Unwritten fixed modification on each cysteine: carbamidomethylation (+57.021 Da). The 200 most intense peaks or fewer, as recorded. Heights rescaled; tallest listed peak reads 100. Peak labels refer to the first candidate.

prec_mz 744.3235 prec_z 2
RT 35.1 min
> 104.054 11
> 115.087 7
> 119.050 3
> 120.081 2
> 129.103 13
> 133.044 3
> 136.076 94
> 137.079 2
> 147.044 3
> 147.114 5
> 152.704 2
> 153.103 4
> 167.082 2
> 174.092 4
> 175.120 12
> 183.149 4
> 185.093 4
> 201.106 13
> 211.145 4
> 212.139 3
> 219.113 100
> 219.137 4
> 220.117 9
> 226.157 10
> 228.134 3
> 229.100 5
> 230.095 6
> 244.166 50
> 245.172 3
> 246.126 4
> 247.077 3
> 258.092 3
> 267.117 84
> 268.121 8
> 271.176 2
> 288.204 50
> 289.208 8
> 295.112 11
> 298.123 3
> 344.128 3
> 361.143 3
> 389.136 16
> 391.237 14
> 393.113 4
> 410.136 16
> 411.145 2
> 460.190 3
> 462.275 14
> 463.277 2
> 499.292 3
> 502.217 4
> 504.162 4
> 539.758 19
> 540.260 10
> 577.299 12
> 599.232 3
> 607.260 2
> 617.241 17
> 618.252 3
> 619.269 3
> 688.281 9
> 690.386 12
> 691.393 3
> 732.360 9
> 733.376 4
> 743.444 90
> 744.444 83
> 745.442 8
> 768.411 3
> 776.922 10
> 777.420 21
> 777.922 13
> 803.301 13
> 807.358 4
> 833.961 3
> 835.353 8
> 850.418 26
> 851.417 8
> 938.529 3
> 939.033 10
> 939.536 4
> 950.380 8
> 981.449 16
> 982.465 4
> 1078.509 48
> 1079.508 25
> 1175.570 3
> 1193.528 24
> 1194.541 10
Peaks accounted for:
- 147.114: y1
- 244.166: y2
- 391.237: y3
- 462.275: y4
- 577.299: y5
- 690.386: y6
- 850.418: y7
- 981.449: y8
- 1078.509: y9
- 539.758: y9++
- 1193.528: y10
- 295.112: b2
- 410.136: b3
- 129.103: y1-H2O
- 226.157: y2-H2O
- 267.117: a2
- 201.106: internal PM-CO
- 219.113: internal AF
- 229.100: internal PM
- 247.077: internal MD
- 344.128: internal MDP
- 460.190: internal CLDA
- 502.217: internal PMCL
- 504.162: internal DPMC
- 617.241: internal PMCLD
- 688.281: internal PMCLDA
- 104.054: immonium M
- 120.081: immonium F
- 133.044: immonium C(cam)
- 136.076: immonium Y
- 137.079: immonium Y iso1
- 220.117: internal AF iso1
- 245.172: y2 iso1
- 268.121: a2 iso1
- 463.277: y4 iso1
- 540.260: y9++ iso1
- 691.393: y6 iso1
- 851.417: y7 iso1
- 1079.508: y9 iso1
- 1194.541: y10 iso1
Proposed peptide: YMDPMCLDAFPK
ID confidence: very strong
Elemental formula: C66H98N14O19S3; From protein: Glutathione S-transferase class-mu 26 kDa isozyme (P08515); Neutral mass: 1486.632 Da; Cleavage: one end was not made by the enzyme

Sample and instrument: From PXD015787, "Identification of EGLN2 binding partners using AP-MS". Species: Homo sapiens. The digesting enzyme was trypsin. Instrument = Q Exactive; fragmentation = HCD.